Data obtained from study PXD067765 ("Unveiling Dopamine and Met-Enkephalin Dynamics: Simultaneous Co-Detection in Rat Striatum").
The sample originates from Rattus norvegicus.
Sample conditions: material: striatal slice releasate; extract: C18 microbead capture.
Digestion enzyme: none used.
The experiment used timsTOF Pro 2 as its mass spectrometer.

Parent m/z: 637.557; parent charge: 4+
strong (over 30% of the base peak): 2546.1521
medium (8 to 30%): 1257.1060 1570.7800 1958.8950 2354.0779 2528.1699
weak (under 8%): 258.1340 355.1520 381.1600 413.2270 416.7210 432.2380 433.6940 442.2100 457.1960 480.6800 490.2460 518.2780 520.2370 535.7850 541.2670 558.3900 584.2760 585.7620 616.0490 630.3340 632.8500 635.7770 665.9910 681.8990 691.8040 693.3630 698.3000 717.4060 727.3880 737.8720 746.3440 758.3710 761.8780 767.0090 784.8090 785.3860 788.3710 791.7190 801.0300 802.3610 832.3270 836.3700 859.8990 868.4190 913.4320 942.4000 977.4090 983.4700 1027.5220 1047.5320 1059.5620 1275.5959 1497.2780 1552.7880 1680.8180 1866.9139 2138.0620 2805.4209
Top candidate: SSTDQKDSQPSEKAPEDKAAKGDK
Probability: 0.90
Modifications: none
Elemental formula: C103H171N31O44
Intensity explained: 20%
Cleavages seen: 7 of 23
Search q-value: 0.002
Neutral mass: 2546.199 Da
Fragment annotation: y15 (1570.7800) | b18 (1958.8950) | y5 (518.2780) | y16-18 (1680.8180) | y22(3+) (791.7190) | y15-18 (1552.7880) | y8(2+) (416.7210) | b9 (977.4090) | y7 (717.4060) | y18-17(2+) (942.4000) | b9-17(2+) (480.6800) | b23(3+) (801.0300) | b8-17 (832.3270) | b15-17(2+) (785.3860)